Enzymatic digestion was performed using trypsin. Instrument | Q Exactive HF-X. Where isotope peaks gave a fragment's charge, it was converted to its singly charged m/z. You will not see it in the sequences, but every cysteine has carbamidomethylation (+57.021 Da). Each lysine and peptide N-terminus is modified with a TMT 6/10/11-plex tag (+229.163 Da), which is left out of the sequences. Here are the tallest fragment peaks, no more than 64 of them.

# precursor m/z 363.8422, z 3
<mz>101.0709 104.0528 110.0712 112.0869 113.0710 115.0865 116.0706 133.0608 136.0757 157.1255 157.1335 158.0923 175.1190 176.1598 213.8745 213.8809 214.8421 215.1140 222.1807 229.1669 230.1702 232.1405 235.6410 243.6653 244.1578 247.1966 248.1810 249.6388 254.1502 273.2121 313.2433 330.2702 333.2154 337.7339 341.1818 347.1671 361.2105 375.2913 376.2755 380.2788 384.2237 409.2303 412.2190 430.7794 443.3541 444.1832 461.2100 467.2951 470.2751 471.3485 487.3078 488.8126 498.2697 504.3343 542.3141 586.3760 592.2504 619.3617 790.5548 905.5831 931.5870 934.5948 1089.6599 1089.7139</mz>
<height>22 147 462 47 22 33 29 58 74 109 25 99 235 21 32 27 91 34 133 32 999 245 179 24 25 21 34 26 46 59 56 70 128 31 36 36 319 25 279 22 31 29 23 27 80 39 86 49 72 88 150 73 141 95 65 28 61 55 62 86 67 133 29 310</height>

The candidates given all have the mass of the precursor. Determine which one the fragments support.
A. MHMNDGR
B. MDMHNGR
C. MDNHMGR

A, which is MHMNDGR.

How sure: 99%
Fragment annotation: 230.1702 -> cleaved tag, 110.0712 -> imm H, 361.2105 -> b1, 232.1405 -> y2, 175.1190 -> y1, 104.0528 -> imm M, 498.2697 -> b2, 333.2154 -> a1, 158.0923 -> y1-NH3, 461.2100 -> y4, 470.2751 -> a2, 592.2504 -> y5, 112.0869 -> imm R-NH3, 444.1832 -> y4-NH3, 347.1671 -> y3, 215.1140 -> y2-NH3, 249.6388 -> b2++